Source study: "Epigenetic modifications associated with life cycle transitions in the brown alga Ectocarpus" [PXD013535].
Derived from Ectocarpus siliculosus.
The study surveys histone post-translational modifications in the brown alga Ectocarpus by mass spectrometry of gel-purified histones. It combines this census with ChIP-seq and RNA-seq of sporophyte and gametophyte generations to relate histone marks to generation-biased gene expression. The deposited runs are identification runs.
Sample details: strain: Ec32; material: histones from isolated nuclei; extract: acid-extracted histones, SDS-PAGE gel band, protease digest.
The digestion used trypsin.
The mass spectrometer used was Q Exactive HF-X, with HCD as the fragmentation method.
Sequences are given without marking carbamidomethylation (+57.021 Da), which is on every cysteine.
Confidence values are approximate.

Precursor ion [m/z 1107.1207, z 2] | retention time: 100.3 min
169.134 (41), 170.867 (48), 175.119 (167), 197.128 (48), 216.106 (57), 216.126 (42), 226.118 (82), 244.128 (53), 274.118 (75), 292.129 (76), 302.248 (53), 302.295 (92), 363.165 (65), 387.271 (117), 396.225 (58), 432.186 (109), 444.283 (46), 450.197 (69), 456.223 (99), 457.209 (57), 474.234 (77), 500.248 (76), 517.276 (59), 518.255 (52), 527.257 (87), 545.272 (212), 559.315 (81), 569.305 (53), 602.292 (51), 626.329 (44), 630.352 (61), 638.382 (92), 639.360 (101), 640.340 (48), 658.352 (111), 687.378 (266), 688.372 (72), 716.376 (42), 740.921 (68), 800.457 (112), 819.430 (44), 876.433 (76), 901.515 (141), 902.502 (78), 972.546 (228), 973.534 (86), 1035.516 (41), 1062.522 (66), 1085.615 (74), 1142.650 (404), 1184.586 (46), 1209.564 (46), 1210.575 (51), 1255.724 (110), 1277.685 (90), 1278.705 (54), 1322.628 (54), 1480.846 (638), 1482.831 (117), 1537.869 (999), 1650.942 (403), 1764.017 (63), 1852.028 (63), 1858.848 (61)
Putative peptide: GSFASILGPQLGLATIGAGDLVR [99%]
PTMs: none
Calculated monoisotopic mass: 2212.2216 Da
Error: +2.4 ppm
Share of listed intensity explained: 66%
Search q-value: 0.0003
Protein's organism: Ectocarpus siliculosus
Observed mass: 2212.227 Da
Peak labels: y1 (175.12), internal-PQ (226.12), b3-H2O (274.12), b3 (292.13), b4 (363.17), y3 (387.27), internal-LGPQ (396.23), b5-H2O (432.19), b5 (450.20), b6-H2O (545.27), y5 (559.32), y6 (630.35), b7-H2O (658.35), y7 (687.38), y15²⁺ (740.92), y8 (800.46), y9 (901.52), y10 (972.55), y11 (1085.62), y12 (1142.65), y13 (1255.72), y15 (1480.85), y16 (1537.87), y17 (1650.94), y18 (1764.02)